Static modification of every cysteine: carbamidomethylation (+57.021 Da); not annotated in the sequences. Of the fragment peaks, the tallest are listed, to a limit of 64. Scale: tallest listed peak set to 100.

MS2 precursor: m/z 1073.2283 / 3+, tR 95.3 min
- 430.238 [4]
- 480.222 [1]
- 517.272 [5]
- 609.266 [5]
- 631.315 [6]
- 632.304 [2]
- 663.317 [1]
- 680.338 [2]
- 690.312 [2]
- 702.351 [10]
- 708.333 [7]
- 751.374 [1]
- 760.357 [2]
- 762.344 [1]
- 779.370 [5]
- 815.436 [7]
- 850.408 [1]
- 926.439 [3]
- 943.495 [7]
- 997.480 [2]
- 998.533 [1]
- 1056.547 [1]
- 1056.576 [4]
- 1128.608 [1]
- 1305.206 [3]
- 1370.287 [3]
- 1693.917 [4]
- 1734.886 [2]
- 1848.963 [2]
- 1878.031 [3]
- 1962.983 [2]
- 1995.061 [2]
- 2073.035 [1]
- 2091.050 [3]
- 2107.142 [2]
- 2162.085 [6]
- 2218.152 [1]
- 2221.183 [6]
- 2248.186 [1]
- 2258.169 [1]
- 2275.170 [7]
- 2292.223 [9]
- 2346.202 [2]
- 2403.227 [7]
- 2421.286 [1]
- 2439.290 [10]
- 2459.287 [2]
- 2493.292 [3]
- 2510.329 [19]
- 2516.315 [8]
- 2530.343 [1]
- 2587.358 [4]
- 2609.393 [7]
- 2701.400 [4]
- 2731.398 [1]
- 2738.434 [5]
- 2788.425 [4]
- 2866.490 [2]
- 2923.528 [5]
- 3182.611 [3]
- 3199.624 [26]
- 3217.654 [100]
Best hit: FFGQEVAFANIDKPIIDQLANSPSARALGK (strong, 90%)
Mods: none
Calculated monoisotopic mass: 3216.6931 Da
Error: -9.3 ppm
Intensity explained: 59%
Cleavages seen: 11 of 29
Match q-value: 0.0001
Stretches of unproven order: I11-A20, N21-P23, S24-K30
Assignments: 480.22 (b(4)), 609.27 (b(5)), 680.34 (a(6)), 690.31 (b(6)-H2O), 708.33 (b(6)), 751.37 (a(7)), 762.34 (b(7)-NH3), 779.37 (b(7)), 926.44 (b(8)), 997.48 (b(9)), 1305.21 (y(25)++), 2107.14 (y(20)), 2218.15 (b(20)), 2221.18 (y(21)), 2292.22 (y(22)), 2421.29 (y(23)-H2O), 2439.29 (y(23)), 2493.29 (y(24)-NH3), 2510.33 (y(24)), 2516.32 (b(23)), 2609.39 (y(25)), 2738.43 (y(26)), 2866.49 (y(27)), 2923.53 (y(28)), 3217.65 (prec)

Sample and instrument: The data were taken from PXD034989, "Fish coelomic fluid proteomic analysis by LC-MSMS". Proteins were proteolysed with trypsin. Acquisition was done on timsTOF Pro.